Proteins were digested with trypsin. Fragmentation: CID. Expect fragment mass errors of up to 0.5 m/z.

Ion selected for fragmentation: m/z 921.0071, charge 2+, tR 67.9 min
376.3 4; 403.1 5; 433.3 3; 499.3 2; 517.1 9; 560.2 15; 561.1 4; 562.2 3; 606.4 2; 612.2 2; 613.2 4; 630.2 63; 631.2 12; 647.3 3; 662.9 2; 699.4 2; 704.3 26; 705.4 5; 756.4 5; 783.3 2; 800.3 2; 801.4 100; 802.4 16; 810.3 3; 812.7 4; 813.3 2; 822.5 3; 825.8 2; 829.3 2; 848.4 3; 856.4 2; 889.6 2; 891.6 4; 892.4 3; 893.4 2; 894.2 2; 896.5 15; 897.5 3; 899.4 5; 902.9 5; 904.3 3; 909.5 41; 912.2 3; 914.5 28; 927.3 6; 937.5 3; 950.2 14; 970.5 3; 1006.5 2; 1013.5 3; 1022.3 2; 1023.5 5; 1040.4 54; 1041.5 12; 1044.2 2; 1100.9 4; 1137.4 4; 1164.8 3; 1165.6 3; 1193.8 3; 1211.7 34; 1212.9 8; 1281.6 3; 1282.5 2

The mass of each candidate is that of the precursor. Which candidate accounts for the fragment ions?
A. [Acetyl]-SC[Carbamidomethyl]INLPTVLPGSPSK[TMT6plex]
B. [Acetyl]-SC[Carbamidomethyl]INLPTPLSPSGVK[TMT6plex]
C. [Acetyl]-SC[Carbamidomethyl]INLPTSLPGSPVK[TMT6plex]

Pick A, [Acetyl]-SC[Carbamidomethyl]INLPTVLPGSPSK[TMT6plex]. The number of matched b and y ions is 18 for A, 9 for B and 10 for C.

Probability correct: 0.99
Fragment matches: 376.3: y1, 403.1: b3, 517.1: b4, 560.2: y3, 561.1: y3 M+1, 612.2: b5-H2O, 613.2: b5-NH3, 630.2: b5, 631.2: b5 M+1, 647.3: y4, 704.3: y5, 705.4: y5 M+1, 783.3: y6-H2O, 800.3: a7, 801.4: y6, 802.4: y6 M+1, 810.3: b7-H2O, 856.4: y14++, 896.5: y7-H2O, 897.5: y7-H2O M+1, 899.4: a8, 914.5: y7, 927.3: b8, 1013.5: y8, 1023.5: b9-NH3, 1040.4: b9, 1041.5: b9 M+1, 1137.4: b10, 1211.7: y10, 1212.9: y10 M+1, 1281.6: b12, 1282.5: b12 M+1